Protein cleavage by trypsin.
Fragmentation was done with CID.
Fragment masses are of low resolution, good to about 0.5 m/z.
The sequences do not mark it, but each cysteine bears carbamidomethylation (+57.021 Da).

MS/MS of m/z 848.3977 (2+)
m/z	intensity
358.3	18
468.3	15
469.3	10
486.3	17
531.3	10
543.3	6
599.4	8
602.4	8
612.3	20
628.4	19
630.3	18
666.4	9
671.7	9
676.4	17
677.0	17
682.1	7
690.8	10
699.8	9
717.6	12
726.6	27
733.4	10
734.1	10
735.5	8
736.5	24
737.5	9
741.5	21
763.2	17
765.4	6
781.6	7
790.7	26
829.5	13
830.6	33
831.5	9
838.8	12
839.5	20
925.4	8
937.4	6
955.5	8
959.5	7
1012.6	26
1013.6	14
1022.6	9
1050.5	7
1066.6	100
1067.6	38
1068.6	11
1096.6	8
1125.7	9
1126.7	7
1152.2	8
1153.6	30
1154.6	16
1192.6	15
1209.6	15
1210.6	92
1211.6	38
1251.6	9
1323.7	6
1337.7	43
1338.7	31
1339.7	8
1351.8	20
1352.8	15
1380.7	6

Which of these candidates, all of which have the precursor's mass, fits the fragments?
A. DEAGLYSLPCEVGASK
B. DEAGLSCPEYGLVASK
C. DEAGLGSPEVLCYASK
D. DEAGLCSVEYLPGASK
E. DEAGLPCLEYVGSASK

The peptide is DEAGLGSPEVLCYASK (C).

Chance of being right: 0.99
Marked peaks: 468.3 is y4 or b5-H2O | 486.3 is b5 | 543.3 is b6 | 602.4 is a7 | 612.3 is b7-H2O | 628.4 is y5 | 630.3 is b7 | 682.1 is y13-H2O++ | 690.8 is y13++ | 726.6 is y14++ | 741.5 is y6 | 839.5 is parent-H2O++ | 937.4 is b10-H2O | 955.5 is b10 | 1050.5 is b11-H2O | 1066.6 is y9 | 1067.6 is y9 13C | 1153.6 is y10 | 1154.6 is y10 13C | 1192.6 is y11-H2O | 1210.6 is y11 | 1211.6 is y11 13C | 1323.7 is y12 | 1380.7 is y13